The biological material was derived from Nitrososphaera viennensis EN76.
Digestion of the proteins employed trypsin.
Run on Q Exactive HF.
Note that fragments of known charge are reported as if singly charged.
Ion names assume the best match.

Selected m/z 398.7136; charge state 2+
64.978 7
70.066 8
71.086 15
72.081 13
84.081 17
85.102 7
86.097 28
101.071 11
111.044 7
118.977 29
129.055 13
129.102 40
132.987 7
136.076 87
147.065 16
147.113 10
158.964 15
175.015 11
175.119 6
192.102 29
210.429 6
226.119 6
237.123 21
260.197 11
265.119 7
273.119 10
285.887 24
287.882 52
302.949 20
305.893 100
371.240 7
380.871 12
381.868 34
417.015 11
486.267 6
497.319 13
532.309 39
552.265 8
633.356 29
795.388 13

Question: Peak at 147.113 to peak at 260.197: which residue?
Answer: A difference of 113.084 is observed; it matches leucine or isoleucine (L/I), residue mass 113.084.

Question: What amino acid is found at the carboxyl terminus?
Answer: K, that is, lysine.

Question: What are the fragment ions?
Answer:
* 84.081 = immonium K-NH3
* 86.097 = immonium L/I
* 101.071 = immonium Q
* 129.102 = y1-H2O
* 136.076 = immonium Y
* 147.113 = y1
* 237.123 = a2
* 260.197 = y2
* 265.119 = b2
* 273.119 = int. GSQ
* 532.309 = y5
* 633.356 = y6

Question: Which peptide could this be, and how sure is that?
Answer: YTGSQLK
Est. probability: 0.95